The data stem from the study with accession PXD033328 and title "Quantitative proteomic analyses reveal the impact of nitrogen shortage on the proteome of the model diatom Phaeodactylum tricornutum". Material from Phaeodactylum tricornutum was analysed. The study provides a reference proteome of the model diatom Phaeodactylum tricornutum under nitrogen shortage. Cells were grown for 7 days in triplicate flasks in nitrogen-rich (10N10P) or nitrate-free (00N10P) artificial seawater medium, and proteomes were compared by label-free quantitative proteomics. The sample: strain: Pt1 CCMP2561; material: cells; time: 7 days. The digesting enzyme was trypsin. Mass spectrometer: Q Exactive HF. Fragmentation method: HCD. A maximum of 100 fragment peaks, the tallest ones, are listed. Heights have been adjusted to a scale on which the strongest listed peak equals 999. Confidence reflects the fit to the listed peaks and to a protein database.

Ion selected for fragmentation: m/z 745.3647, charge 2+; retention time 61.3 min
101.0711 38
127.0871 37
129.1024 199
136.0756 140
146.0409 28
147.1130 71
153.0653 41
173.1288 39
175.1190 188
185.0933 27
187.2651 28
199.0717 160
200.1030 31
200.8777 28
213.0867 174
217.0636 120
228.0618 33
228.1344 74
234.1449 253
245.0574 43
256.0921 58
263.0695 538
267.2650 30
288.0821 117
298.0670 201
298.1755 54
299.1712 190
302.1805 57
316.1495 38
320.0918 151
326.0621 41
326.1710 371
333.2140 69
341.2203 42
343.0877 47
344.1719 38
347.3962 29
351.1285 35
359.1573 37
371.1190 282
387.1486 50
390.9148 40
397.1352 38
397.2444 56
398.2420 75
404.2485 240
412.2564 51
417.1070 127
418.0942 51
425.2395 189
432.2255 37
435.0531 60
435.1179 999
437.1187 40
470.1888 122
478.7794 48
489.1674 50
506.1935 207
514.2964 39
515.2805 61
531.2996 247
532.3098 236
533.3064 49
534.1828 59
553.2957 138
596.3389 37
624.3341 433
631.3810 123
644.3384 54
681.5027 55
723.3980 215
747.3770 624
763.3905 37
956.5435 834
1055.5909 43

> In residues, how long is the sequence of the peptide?
Length: 14 residues.

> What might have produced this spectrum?
M(ox)DGDVPDIVQAVSK, probability 0.99

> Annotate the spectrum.
101.0711: Imm-Q, 129.1024: y1-H2O, 147.1130: y1, 199.0717: b2-CH4SO, 234.1449: y2, 245.0574: b2-H2O, 256.0921: b3-CH4SO, 263.0695: b2, 288.0821: internal DGD, 299.1712: internal VQA, 320.0918: b3, 326.1710: internal PDI, 333.2140: y3, 341.2203: internal IVQ, 371.1190: b4-CH4SO, 387.1486: internal DGDV, 398.2420: internal VQAV, 404.2485: y4, 412.2564: internal IVQA, 417.1070: b4-H2O, 425.2395: internal VPDI, 435.1179: b4, 470.1888: b5-CH4SO, 478.7794: y9^2+, 506.1935: a5, 514.2964: y5-H2O, 515.2805: y5-NH3, 532.3098: y5, 534.1828: b5, 553.2957: internal PDIVQ, 624.3341: internal PDIVQA, 631.3810: y6, 956.5435: y9

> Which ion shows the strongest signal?
m/z 435.1179 is due to b4, that is, the first 4 residues (MDGD), charge 1+.